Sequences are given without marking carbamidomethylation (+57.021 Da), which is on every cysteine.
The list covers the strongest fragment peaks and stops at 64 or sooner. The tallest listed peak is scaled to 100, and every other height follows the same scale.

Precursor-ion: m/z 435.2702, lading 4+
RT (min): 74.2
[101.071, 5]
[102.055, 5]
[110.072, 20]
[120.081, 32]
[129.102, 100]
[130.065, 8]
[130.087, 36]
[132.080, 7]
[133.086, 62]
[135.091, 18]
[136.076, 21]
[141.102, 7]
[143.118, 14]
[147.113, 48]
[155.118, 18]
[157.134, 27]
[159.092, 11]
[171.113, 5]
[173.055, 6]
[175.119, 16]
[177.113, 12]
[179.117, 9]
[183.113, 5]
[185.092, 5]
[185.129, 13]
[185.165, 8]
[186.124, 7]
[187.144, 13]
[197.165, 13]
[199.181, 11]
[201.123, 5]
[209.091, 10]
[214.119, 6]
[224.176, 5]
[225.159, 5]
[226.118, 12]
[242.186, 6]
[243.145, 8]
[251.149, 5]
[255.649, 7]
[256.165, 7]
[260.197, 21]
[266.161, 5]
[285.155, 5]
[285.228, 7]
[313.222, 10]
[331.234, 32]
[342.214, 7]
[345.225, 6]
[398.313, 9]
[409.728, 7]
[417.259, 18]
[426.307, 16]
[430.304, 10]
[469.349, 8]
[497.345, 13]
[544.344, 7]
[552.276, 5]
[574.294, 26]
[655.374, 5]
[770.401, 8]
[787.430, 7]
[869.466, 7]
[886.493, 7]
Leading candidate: KIALALNKVDGANVALK (confidence 0.99)
Elemental formula: C78H140N22O22; Monoisotopic mass: 1737.0513 Da; Explained intensity: 44%; Taxon: Homo sapiens; Measured neutral mass: 1737.052 Da
Peak identities:
129.10 y1-H2O+
130.09 y1-NH3+
147.11 y1+
224.18 b2-H2O+
225.16 b2-NH3+
242.19 b2+
256.17 internal-ALA
260.20 y2+
285.16 internal-ANV
285.23 a3+
313.22 b3+
331.23 y3+
342.21 internal-NKV
398.31 a4+
426.31 b4+
430.30 y4+
469.35 a5+
497.35 b5+
544.34 y5+
655.37 y7-NH3+
770.40 y8-NH3+
787.43 y8+
869.47 y9-NH3+
886.49 y9+

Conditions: The specimen is from Homo sapiens. Experimental condition: material: primary fibroblasts; treatment: interleukin 1-beta; extract: cytoplasmic fraction; method: Q Exactive, data-dependent, label-free. Cleavage enzyme: trypsin. Fragmentation mode: HCD.